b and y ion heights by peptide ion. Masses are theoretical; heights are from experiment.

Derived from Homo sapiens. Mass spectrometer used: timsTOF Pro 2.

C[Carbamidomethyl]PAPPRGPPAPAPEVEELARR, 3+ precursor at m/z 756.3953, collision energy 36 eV
329.128	42 <b3>
387.217	89 <y6 2+>
436.751	78 <y7 2+>
465.734	46 <b9 2+>
549.799	91 <y9 2+>
585.317	100 <y10 2+>
633.844	20 <y11 2+>
766.415	71 <y14 2+>
773.426	34 <y6>
812.401	85 <b16 2+>
970.029	65 <y18 2+>
1001.499	15 <b10>
1098.590	71 <y9>
1623.795	15 <b16>

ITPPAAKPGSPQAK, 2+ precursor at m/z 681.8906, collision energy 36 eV
312.192	35 <b3>
443.261	70 <y4>
530.293	18 <y5>
551.319	93 <b6>
587.315	20 <y6>
684.367	47 <y7>
812.462	100 <y8>
883.500	42 <y9>
954.537	22 <y10>
1051.589	58 <y11>
1148.642	40 <y12>

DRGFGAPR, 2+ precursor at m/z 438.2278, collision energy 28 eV
272.135	37 <b2>
272.172	13 <y2>
343.209	47 <y3>
400.230	54 <y4>
533.247	49 <b5>
547.299	7 <y5>
604.284	63 <b6>
604.320	100 <y6>
701.337	14 <b7>

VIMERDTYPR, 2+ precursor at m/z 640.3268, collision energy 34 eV
272.172	39 <y2>
536.283	100 <y4>
744.371	58 <b6>
845.419	31 <b7>
1008.482	28 <b8>
1105.535	52 <b9>